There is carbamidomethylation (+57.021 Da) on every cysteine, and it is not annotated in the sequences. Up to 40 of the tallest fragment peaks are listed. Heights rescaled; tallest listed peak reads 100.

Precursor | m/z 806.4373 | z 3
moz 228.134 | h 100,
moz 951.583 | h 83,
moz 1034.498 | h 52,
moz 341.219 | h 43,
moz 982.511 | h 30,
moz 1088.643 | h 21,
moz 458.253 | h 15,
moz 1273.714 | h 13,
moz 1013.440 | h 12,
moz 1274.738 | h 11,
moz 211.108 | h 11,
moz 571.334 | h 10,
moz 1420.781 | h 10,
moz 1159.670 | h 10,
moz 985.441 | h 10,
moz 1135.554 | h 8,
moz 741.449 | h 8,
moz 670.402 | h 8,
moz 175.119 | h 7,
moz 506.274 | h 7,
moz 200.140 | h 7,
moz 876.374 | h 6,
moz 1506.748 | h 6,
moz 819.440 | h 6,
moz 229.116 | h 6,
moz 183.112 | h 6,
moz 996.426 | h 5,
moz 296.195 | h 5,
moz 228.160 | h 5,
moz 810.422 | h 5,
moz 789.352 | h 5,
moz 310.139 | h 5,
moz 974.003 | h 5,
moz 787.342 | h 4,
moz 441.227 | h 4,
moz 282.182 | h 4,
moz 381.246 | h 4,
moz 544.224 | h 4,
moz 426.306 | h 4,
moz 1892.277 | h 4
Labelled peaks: y1+ +R (175.12) | y3+ +PW (458.25) | y4+ +L (571.33) | y5+ +V (670.40) | y6+ +A (741.45) | y8+ +PL (951.58) | y9+ +H (1088.64) | y10+ +A (1159.67) | y11+ +N (1273.71) | y12+ +F (1420.78) | y17++ (982.51) | b2+ +LN (228.13) | b3+ +I (341.22) | y3-NH3+ (441.23) | y14-NH3++ (810.42) | y17-NH3++ (974.00) | b2-NH3+ (211.11) | a2+ (200.14) | int. PLA (282.18) | int. PTESE (544.22)
Likeliest peptide: LNILPTESEFNAHPLAVLPWR (prob. 0.99)
Modified residues: none
Formula: C113H173N29O30
Calculated mass: 2416.2903 Da
Error: -0.1 ppm
Organism: Saccharomyces cerevisiae
Observed mass: 2416.290 Da
Stretches of unproven order: L1-N2, P5-E9, P14-L15, P19-W20

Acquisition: Sample origin: Saccharomyces cerevisiae. Sample conditions: method: Orbitrap Fusion Lumos, C-terminal FLAG tag dataset. Cleavage enzyme: trypsin.